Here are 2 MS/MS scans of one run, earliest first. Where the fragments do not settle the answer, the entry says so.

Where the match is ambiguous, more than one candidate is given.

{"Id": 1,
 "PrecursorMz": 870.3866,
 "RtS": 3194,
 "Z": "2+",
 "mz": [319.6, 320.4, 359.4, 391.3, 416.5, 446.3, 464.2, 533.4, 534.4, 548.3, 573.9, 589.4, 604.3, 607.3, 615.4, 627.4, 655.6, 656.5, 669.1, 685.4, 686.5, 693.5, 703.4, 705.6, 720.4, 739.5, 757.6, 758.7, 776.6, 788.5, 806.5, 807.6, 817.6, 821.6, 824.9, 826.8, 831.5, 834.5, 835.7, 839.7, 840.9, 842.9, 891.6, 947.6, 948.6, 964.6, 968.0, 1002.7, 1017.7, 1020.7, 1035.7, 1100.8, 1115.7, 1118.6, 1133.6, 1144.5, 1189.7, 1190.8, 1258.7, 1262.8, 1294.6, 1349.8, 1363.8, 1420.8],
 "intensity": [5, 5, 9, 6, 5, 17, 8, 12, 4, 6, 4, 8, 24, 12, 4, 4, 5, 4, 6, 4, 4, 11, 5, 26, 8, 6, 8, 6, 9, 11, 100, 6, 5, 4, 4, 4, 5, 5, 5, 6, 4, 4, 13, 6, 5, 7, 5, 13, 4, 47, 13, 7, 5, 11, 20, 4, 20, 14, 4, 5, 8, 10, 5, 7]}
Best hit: FD(+57.02)ASELEDATASSPSR
Reliability: 35%
Runners-up: (+57.02)-FDASELEDATASSPSR, probability 35%
The fragments leave the site open.
Assigned peaks (best match): 359.4 = y3 +PSR | 446.3 = y4 +S | 533.4 = y5 +S | 604.3 = y6 +A | 705.6 = y7 +T | 776.6 = y8 +A | 891.6 = y9 +D | 1020.7 = y10 +E | 1133.6 = y11 +L | 1262.8 = y12 +E | 1349.8 = y13 +S | 1420.8 = y14 +A | 320.4 = b2 +FD(+57.02) | 391.3 = b3 +A | 607.3 = b5 +SE | 720.4 = b6 +L | 964.6 = b8 +ED | 1035.7 = b9 +A | 1294.6 = b12 +TAS | 1115.7 = y11-H2O | 589.4 = b5-H2O | 831.5 = b7-H2O | 1017.7 = b9-H2O | 1118.6 = b10-H2O | 1189.7 = b11-H2O | 1363.8 = b13-H2O | 821.6 = a7 | 534.4 = y5 isotope | 1190.8 = b11-H2O isotope

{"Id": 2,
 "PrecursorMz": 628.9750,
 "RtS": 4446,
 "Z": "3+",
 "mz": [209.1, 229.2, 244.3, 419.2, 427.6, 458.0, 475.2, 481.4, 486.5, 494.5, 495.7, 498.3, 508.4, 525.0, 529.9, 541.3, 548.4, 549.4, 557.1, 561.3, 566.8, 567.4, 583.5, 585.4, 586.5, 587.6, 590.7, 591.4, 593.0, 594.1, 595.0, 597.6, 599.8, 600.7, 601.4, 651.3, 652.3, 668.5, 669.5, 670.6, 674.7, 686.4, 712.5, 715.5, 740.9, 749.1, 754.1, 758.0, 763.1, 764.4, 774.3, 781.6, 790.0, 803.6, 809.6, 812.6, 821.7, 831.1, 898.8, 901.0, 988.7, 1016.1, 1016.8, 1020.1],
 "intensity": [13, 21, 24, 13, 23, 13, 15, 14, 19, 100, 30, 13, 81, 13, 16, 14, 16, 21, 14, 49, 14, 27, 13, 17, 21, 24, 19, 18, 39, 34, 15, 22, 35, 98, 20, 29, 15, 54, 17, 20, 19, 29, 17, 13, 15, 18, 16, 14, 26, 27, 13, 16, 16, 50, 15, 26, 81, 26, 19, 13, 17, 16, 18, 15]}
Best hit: AHAM(+15.99)ASTPS(+27.99)PSEIFAVPK
Reliability: 45%
Runners-up: AHAM(+15.99)ASTPSPS(+27.99)EIFAVPK, probability 35%
The fragments leave the site open.
Organism: Drosophila melanogaster
Assigned peaks (best match): 244.3 = y2 +PK | 561.3 = y5 +FAV | 674.7 = y6 +I | 803.6 = y7 +E | 494.5 = y9++ +PS | 600.7 = y11++ +PS(+27.99) | 651.3 = y12++ +T | 209.1 = b2 +AH | 585.4 = b6 | 686.4 = b7 +T | 821.7 = b16++ | 567.4 = b6-H2O | 498.3 = b5 or b10++

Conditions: Sample from Drosophila melanogaster. Conditions of this sample: strain: S2; material: cells, immunoprecipitated gel band. The peptides come from proteins digested with trypsin. MS instrument: LTQ Orbitrap Elite | fragmentation: CID. Expect fragment mass errors of up to 0.5 m/z.